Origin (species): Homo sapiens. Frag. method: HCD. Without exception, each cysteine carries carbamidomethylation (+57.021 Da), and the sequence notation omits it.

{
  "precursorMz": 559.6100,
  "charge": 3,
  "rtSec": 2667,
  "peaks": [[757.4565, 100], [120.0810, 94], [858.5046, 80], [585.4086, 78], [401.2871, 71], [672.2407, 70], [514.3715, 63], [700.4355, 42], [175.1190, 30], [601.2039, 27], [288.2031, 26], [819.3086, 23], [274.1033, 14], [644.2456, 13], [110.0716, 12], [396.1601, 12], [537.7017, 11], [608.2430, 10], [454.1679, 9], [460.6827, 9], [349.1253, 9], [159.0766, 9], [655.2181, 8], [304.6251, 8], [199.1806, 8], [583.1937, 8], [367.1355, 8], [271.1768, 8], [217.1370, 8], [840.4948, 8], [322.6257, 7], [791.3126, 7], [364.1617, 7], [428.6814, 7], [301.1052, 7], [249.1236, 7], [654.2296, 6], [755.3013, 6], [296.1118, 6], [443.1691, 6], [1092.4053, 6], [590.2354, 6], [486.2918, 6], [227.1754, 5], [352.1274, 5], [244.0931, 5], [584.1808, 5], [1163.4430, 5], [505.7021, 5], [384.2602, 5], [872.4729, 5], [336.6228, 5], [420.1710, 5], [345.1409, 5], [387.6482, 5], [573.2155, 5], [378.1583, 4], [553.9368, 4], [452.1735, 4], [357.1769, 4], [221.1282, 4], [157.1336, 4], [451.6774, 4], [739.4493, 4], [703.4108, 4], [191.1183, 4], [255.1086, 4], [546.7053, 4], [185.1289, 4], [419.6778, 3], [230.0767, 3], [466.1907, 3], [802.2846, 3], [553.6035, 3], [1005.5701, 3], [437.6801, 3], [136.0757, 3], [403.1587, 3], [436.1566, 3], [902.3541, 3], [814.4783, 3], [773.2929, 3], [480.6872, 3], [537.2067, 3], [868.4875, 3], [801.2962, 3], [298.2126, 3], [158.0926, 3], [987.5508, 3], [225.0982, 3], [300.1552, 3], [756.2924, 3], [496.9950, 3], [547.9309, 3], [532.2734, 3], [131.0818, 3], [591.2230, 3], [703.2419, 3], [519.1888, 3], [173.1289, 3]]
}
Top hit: NDHSM(+15.99)AFTGDALLIR
Posterior probability: 0.99
PTMs: oxidation on M5
Chemical formula: C71H113N21O24S
Explained intensity: 86%
Backbone bonds with an ion: 13 of 14
From protein: Persulfide dioxygenase ETHE1, mitochondrial (ETHE1, O95571)
Position in protein: 145-159
What each peak is: 175.1190 y1 +R, 288.2031 y2 +I, 401.2871 y3 +L, 514.3715 y4 +L, 585.4086 y5 +A, 700.4355 y6 +D, 757.4565 y7 +G, 858.5046 y8 +T, 1005.5701 y9 +F, 230.0767 b2 +ND, 367.1355 b3 +H, 454.1679 b4 +S, 601.2039 b5 +M(+15.99), 301.1052 b5^2+, 672.2407 b6 +A, 336.6228 b6^2+, 819.3086 b7 +F, 460.6827 b8^2+ +T, 1092.4053 b10 +GD, 546.7053 b10^2+, 1163.4430 b11 +A, 158.0926 y1-NH3, 271.1768 y2-NH3, 384.2602 y3-NH3, 739.4493 y7-H2O, 840.4948 y8-H2O, 349.1253 b3-H2O, 436.1566 b4-H2O, 537.2067 b5-CH4SO, 583.1937 b5-H2O, 584.1808 b5-NH3, 608.2430 b6-CH4SO, 654.2296 b6-H2O, 655.2181 b6-NH3, 801.2962 b7-H2O, 802.2846 b7-NH3, 902.3541 b8-H2O, 451.6774 b8-H2O^2+, 452.1735 b8-NH3^2+, 537.7017 b10-H2O^2+, 573.2155 b11-H2O^2+, 644.2456 a6, 791.3126 a7, 553.6035 prec-H2O^3+, 553.9368 prec-NH3^3+, 131.0818 int(TG-CO), 157.1336 int(AL-CO), 159.0766 int(TG), 185.1289 int(AL), 199.1806 int(LL-CO), 221.1282 int(FT-CO), 225.0982 int(HS), 227.1754 int(LL), 244.0931 int(GDA), 249.1236 int(FT), 274.1033 int(TGD), 298.2126 int(ALL), 300.1552 int(DAL), 345.1409 int(TGDA), 357.1769 int(GDAL), 443.1691 int(HSM(+15.99)A), 110.0716 imm. H, 120.0810 imm. F